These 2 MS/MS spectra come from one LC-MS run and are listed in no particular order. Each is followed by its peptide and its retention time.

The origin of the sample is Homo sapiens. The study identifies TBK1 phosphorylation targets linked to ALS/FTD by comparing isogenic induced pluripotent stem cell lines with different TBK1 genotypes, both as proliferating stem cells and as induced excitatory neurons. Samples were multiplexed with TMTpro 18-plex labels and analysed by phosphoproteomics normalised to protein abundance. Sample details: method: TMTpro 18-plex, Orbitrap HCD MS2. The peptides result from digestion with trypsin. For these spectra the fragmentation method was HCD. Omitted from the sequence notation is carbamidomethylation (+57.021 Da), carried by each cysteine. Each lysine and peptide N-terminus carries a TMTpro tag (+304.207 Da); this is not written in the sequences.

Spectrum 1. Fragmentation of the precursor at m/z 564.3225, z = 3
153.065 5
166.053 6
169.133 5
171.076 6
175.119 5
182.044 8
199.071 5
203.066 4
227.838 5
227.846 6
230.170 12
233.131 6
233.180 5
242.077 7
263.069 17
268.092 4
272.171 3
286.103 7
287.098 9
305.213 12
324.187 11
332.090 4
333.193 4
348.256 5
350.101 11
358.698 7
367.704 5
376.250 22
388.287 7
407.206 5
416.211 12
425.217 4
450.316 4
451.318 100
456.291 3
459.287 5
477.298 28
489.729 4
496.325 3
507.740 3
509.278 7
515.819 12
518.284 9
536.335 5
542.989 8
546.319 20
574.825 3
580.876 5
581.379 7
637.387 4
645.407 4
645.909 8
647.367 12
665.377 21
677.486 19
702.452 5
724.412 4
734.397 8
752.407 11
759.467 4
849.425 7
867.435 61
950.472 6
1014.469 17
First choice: ATSTSDM[+15.9949]LLK
Reliability: secure, 99%
Other candidates: n/a
Fragment ions:
ion	m/z
y1	451.318
y3	677.486
b1	376.250
b2	477.298
b4	665.377
b5	752.407
b6	867.435
b7	1014.469
b2-18	459.287
b3-18	546.319
b4-18	647.367
b5-18	734.397
b6-18	849.425
b7-64	950.472
a1	348.256
a3	536.335
a4	637.387
a5	724.412
precursor-64(3+)	542.989
internal-SD	203.066
internal-DM[+15.9949]	263.069
internal-SDM[+15.9949]-18	332.090
internal-SDM[+15.9949]	350.101
intact tag	305.213
Retention time: 125.2 min

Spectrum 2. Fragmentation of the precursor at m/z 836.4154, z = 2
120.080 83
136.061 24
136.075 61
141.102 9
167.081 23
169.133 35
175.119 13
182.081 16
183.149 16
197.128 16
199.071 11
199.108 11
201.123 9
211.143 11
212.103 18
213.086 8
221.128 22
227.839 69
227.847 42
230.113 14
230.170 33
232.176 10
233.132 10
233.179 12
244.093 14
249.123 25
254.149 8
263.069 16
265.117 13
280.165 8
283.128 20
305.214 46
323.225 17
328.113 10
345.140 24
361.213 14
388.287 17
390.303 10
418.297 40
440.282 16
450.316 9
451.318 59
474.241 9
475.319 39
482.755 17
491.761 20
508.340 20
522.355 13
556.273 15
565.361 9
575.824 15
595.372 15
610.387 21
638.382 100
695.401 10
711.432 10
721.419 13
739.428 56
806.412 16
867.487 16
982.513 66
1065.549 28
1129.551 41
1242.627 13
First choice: LGYTQDM[+15.9949]IFTY
Reliability: secure, 99%
Other candidates: n/a
Fragment ions:
ion	m/z
y1	182.081
y2	283.128
b1	418.297
b2	475.319
b3	638.382
b4	739.428
b5	867.487
b6	982.513
b7	1129.551
b8	1242.627
y2-18	265.117
b4-18	721.419
b7-64	1065.549
a1	390.303
a3	610.387
a4	711.432
internal-TQ-18	212.103
internal-FT-28	221.128
internal-TQ	230.113
internal-QD	244.093
internal-FT	249.123
internal-DM[+15.9949]	263.069
internal-TQD	345.140
imm(F)	120.080
imm(Y)	136.075
intact tag	305.214
Retention time: 195.7 min